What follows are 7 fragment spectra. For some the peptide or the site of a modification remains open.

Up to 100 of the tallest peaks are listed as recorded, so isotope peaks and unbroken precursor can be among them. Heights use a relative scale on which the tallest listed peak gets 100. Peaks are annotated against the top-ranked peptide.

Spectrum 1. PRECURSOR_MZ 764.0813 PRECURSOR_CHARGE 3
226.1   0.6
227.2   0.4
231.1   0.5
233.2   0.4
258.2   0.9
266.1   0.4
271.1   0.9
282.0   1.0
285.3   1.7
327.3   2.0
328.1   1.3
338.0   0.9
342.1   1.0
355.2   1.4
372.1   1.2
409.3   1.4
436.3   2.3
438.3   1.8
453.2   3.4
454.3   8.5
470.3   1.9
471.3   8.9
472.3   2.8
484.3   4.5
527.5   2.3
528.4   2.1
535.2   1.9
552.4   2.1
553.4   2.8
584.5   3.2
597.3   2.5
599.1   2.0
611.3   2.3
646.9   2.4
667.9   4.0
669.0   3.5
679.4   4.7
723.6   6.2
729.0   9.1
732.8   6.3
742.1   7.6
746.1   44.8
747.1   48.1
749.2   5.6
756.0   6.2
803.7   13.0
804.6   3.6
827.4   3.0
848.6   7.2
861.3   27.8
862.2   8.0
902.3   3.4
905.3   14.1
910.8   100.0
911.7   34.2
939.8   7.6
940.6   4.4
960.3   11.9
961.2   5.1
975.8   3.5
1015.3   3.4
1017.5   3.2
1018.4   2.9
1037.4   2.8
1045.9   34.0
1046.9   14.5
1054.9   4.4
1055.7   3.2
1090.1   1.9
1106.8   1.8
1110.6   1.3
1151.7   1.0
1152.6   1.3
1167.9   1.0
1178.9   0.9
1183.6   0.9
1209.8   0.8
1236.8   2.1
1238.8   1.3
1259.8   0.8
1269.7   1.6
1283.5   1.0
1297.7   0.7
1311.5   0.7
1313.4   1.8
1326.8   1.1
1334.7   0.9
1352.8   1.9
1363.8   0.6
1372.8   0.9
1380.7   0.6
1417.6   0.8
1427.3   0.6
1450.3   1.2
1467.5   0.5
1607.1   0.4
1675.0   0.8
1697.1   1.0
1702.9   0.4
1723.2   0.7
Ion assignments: 454.3 y4, 939.8 y9, 1054.9 y10 +N(deam), 584.5 y11++ +I, 803.7 y15++, 861.3 y16++ +D, 910.8 y17++ +V, 960.3 y18++ +V, 1017.5 y19++ +N, 1045.9 y20++ +G, 471.3 b5, 1236.8 b12, 436.3 y4-H2O, 679.4 y6-NH3, 453.2 b5-H2O, 552.4 b6-H2O, 472.3 b5 isotope, 940.6 y9 isotope
Sequences that fit: {"SLGNVVDPLEVIN(deam)GVSLEGLHK": "80%"}

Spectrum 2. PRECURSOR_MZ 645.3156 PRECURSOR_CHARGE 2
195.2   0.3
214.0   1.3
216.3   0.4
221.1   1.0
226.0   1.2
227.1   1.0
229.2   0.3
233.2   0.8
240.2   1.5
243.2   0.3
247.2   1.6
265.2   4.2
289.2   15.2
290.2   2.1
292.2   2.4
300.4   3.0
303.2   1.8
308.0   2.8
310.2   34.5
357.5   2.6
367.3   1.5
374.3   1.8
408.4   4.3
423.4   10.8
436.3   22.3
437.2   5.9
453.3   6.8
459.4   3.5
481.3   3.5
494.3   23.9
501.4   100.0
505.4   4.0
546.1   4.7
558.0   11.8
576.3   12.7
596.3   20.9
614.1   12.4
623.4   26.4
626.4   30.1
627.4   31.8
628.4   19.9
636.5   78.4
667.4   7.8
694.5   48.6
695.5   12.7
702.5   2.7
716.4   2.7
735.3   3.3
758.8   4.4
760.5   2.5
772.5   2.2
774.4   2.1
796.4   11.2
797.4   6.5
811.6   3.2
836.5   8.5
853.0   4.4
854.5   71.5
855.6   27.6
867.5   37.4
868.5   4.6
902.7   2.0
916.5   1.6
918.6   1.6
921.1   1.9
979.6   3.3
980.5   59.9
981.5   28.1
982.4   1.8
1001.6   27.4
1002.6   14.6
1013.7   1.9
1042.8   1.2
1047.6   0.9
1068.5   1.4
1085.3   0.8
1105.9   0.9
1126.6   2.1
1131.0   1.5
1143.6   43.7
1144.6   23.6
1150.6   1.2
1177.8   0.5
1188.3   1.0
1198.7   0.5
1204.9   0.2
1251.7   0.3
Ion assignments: 310.2 y2 +YK, 423.4 y3 +L, 494.3 y4 +A, 623.4 y5 +E, 694.5 y6 +A, 854.5 y7 +C(cam), 1001.6 y8 +F, 501.4 y8++, 558.0 y9++ +L, 289.2 b2 +(fo)-FL, 436.3 b3 +F, 596.3 b4 +C(cam), 667.4 b5 +A, 796.4 b6 +E, 867.5 b7 +A, 980.5 b8 +L, 1143.6 b9 +Y, 292.2 y2-H2O, 836.5 y7-H2O, 408.4 a3, 636.5 prec-H2O++, 437.2 b3 isotope, 695.5 y6 isotope, 797.4 b6 isotope, 855.6 y7 isotope, 868.5 b7 isotope, 981.5 b8 isotope, 1002.6 y8 isotope, 1144.6 b9 isotope
Sequences that fit: {"(fo)-FLFC(cam)AEALYK": "90%"}
Share of listed intensity explained: 79%

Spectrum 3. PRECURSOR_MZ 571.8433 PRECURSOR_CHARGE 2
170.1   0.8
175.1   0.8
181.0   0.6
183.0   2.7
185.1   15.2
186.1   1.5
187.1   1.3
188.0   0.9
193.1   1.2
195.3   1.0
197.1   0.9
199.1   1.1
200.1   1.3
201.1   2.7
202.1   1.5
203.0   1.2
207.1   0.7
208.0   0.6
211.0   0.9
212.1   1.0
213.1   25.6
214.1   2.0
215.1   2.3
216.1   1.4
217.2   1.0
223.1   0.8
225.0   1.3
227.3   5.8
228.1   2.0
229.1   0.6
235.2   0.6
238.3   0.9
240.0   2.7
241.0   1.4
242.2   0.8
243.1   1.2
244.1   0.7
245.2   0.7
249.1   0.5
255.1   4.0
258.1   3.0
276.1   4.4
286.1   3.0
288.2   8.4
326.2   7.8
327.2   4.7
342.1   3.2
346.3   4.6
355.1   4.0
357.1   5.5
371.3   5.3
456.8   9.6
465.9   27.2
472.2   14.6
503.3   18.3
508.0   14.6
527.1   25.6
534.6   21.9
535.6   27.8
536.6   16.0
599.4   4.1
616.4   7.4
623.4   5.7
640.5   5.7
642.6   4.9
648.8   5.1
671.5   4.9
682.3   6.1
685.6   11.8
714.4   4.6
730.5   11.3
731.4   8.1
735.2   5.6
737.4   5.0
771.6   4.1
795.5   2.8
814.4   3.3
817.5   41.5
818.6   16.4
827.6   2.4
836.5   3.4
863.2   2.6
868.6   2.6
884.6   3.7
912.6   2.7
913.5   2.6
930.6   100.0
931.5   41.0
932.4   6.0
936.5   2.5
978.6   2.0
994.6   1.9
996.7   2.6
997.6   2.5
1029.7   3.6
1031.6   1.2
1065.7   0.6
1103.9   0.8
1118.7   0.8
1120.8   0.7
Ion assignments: 276.1 y2 +EK, 503.3 y4 +NL, 616.4 y5 +I, 730.5 y6 +N, 817.5 y7 +S, 930.6 y8 +L, 465.9 y8++, 1029.7 y9 +V, 213.1 b2 +IV, 326.2 b3 +L, 640.5 b6 +SNI, 996.7 b9 +NLE, 258.1 y2-H2O, 371.3 y3-H2O, 599.4 y5-NH3, 912.6 y8-H2O, 456.8 y8-H2O++, 623.4 b6-NH3, 737.4 b7-NH3, 978.6 b9-H2O, 185.1 a2, 818.6 y7 isotope, 931.5 y8 isotope
Sequences that fit: {"IVLSNINLEK": "99%"}
Share of listed intensity explained: 55%

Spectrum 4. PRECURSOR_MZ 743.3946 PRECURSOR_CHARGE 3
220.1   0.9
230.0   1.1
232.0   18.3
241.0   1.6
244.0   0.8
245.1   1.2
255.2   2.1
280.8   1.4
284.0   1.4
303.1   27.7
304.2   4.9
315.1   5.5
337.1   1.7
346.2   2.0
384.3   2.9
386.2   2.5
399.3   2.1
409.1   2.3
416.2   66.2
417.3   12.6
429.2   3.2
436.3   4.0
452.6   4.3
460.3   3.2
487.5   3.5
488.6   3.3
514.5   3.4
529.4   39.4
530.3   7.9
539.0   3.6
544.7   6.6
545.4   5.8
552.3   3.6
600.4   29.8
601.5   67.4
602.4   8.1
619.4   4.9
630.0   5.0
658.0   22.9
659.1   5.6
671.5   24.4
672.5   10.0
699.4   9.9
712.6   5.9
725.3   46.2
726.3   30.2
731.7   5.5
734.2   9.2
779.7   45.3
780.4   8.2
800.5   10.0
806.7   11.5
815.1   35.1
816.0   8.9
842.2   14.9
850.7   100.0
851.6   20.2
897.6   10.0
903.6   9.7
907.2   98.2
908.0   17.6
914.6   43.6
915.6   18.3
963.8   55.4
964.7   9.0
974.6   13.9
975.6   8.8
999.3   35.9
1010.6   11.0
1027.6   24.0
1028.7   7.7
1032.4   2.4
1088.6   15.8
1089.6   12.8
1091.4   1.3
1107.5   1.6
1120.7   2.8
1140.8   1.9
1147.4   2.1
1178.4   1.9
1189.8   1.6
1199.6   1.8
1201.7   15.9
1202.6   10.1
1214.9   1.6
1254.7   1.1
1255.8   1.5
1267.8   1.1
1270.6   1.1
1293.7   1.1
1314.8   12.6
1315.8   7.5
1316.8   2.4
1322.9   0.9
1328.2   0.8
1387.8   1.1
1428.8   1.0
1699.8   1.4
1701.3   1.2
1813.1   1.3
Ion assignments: 232.0 y2 +GR, 303.1 y3 +A, 416.2 y4 +L, 529.4 y5 +I, 600.4 y6 +A, 671.5 y7 +A, 800.5 y8 +E, 914.6 y9 +N, 1027.6 y10 +L, 514.5 y10++, 1140.8 y11 +L, 460.3 b4, 903.6 b9, 974.6 b10 +A, 1088.6 b11 +N, 544.7 b11++, 1201.7 b12 +L, 601.5 b12++, 1314.8 b13 +L, 658.0 b13++, 1428.8 b14 +N, 779.7 b15++ +E, 815.1 b16++ +A, 850.7 b17++ +A, 907.2 b18++ +I, 963.8 b19++ +L, 999.3 b20++ +A, 399.3 y4-NH3, 1010.6 y10-NH3, 417.3 y4 isotope, 530.3 y5 isotope, 672.5 y7 isotope, 915.6 y9 isotope, 975.6 b10 isotope, 1028.7 y10 isotope, 1089.6 b11 isotope, 1202.6 b12 isotope, 1315.8 b13 isotope
Sequences that fit: {"(cam)-TPGFSGADLANLLNEAAILAGR": "55%", "TPGFSGAD(cam)LANLLNEAAILAGR": "10%"}
The peaks do not settle the modification site.

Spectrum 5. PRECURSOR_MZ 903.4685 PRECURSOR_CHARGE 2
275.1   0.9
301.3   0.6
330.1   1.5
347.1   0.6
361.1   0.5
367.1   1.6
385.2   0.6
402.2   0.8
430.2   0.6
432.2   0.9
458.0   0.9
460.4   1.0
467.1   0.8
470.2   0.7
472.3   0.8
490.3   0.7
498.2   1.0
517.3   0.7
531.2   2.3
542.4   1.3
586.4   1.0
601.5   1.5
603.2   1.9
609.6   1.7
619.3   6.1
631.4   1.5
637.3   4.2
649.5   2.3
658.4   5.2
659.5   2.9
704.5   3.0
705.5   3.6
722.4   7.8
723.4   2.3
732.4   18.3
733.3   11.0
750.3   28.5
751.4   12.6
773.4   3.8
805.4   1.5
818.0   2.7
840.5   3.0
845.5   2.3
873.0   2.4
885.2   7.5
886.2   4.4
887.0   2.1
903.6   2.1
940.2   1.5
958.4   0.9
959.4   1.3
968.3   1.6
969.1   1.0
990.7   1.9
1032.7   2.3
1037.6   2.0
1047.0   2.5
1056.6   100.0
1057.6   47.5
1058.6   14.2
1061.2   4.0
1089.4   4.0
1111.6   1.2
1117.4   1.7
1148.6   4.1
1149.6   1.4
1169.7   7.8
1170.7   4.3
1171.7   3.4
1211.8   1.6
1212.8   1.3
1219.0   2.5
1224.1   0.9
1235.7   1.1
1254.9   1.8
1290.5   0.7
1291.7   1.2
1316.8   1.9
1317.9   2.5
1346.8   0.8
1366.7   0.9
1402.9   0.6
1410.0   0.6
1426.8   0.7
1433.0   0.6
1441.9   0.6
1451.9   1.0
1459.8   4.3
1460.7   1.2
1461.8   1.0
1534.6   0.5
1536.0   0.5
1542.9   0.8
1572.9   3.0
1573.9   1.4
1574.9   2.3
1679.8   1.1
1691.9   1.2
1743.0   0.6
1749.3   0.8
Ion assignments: 658.4 y6, 773.4 y7 +D, 1056.6 y10 +PAD, 1169.7 y11 +I, 637.3 b5, 750.3 b6 +I, 1148.6 b10, 1459.8 b13 +PTL, 1572.9 b14 +I, 619.3 b5-H2O, 732.4 b6-H2O, 722.4 a6, 659.5 y6 isotope, 733.3 b6-H2O isotope, 751.4 b6 isotope, 1057.6 y10 isotope, 1149.6 b10 isotope, 1170.7 y11 isotope, 1460.7 b13 isotope, 1573.9 b14 isotope
Sequences that fit: {"GLTW(diox)FIPADDPTLISK": "85%"}
Share of listed intensity explained: 66%

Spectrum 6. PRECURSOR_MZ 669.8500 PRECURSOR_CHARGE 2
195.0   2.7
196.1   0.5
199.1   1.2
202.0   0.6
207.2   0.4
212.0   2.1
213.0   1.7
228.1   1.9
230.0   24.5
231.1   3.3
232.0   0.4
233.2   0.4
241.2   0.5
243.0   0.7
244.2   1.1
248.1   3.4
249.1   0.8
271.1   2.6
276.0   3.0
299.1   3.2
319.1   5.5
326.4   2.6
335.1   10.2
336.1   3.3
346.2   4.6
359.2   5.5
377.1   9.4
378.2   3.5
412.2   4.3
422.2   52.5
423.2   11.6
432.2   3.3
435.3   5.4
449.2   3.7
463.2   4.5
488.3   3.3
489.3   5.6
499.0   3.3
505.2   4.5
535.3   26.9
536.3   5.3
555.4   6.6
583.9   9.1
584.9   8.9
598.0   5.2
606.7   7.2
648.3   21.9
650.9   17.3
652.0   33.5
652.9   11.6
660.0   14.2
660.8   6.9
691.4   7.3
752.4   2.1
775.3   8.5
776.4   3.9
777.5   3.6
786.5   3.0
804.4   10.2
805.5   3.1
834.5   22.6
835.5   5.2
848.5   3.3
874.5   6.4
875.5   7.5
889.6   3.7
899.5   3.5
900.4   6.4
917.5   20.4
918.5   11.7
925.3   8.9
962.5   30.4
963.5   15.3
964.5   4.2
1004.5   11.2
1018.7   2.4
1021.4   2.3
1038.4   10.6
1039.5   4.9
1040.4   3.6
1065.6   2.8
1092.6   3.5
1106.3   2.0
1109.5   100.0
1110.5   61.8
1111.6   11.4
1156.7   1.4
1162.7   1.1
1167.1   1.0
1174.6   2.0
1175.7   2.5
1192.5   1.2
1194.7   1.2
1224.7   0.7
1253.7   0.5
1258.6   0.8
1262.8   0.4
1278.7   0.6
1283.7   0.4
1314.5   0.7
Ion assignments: 248.1 y2 +TK, 335.1 y3 +S, 422.2 y4 +S, 535.3 y5 +I, 648.3 y6 +I, 834.5 y7 +E(cam), 962.5 y8 +Q, 1109.5 y9 +F, 555.4 y9++, 230.0 b2 +TQ, 377.1 b3 +F, 505.2 b4 +Q, 691.4 b5 +E(cam), 804.4 b6 +I, 917.5 b7 +I, 1004.5 b8 +S, 1192.5 b10 +ST, 212.0 b2-H2O, 359.2 b3-H2O, 488.3 b4-NH3, 786.5 b6-H2O, 899.5 b7-H2O, 900.4 b7-NH3, 1174.6 b10-H2O, 378.2 b3 isotope, 423.2 y4 isotope, 536.3 y5 isotope, 805.5 b6 isotope, 835.5 y7 isotope, 918.5 b7 isotope, 963.5 y8 isotope, 1110.5 y9 isotope
Sequences that fit: {"TQFQE(cam)IISSTK": "90%"}
Share of listed intensity explained: 63%

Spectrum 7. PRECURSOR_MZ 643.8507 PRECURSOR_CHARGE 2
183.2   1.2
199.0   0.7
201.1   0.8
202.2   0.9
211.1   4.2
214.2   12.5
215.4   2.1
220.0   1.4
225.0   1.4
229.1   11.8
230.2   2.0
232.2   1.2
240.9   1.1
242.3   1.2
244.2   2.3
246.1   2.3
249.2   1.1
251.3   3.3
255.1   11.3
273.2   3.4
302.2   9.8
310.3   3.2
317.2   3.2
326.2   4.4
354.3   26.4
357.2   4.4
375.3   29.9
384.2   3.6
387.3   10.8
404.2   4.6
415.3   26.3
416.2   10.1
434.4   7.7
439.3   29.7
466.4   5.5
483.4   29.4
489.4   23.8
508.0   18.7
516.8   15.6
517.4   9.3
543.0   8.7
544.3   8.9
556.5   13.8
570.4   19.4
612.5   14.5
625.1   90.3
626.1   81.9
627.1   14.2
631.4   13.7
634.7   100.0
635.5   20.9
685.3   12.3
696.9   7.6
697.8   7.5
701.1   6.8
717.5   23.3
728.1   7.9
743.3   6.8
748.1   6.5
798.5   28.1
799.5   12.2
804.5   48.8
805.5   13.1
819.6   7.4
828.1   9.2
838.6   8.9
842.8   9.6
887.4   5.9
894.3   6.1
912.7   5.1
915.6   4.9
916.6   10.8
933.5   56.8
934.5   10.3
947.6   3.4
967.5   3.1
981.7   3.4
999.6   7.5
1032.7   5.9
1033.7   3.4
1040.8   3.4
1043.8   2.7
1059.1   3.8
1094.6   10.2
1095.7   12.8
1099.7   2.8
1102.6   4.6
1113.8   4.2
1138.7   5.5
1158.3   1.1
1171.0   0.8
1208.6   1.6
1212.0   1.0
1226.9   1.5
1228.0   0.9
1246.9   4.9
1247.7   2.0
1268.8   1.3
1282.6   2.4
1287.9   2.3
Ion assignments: 375.3 y3 +SIR, 489.4 y4 +N, 717.5 y6 +DI, 804.5 y7 +S, 933.5 y8 +E, 1032.7 y9 +V, 516.8 y9++, 354.3 b3 +(fo)-LLV, 483.4 b4 +E, 570.4 b5 +S, 685.3 b6 +D, 798.5 b7 +I, 912.7 b8 +N, 999.6 b9 +S, 357.2 y3-H2O, 915.6 y8-H2O, 916.6 y8-NH3, 508.0 y9-H2O++, 1094.6 b10-H2O, 1095.7 b10-NH3, 326.2 a3, 634.7 prec-H2O++, 799.5 b7 isotope, 805.5 y7 isotope, 934.5 y8 isotope, 1033.7 y9 isotope
Sequences that fit: {"(fo)-LLVESDINSIR": "90%"}
Share of listed intensity explained: 47%

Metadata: Sample species: Populus tremula x Populus alba. Protease used: trypsin. The experiment used LTQ Orbitrap Velos as its mass spectrometer. MS2 resolution: low (0.5 m/z tolerance).